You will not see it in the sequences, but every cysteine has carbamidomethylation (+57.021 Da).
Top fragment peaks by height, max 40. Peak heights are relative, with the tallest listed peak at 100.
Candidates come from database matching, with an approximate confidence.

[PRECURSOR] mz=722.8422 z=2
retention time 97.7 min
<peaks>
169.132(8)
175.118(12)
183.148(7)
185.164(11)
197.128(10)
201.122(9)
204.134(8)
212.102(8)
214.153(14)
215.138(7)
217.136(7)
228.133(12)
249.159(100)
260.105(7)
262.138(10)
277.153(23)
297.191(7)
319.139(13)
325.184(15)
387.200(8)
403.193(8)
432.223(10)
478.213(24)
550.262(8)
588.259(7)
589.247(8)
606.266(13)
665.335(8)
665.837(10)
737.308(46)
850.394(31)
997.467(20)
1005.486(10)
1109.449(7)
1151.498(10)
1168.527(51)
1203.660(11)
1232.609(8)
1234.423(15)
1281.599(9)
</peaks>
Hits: {"YLGNFIMQSEDK": "very strong"}
Mods: none
Molecular formula: C64H97N15O21S
Mass error: -0.4 ppm
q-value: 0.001
Observed mass: 1443.670 Da
Matched peaks: 249.159: a(2); 1168.527: y(10); 737.308: y(6); 850.394: y(7); 478.213: y(4); 277.153: b(2); 997.467: y(8); 319.139: int(GNF); 606.266: y(5); 262.138: y(2); 1151.498: y(10)-NH3; 432.223: int(LGNF); 1281.599: y(11); 589.247: y(5)-NH3; 588.259: y(5)-H2O; 260.105: int(MQ)

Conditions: Proteolysis was carried out with trypsin. The experiment used Q Exactive as its mass spectrometer.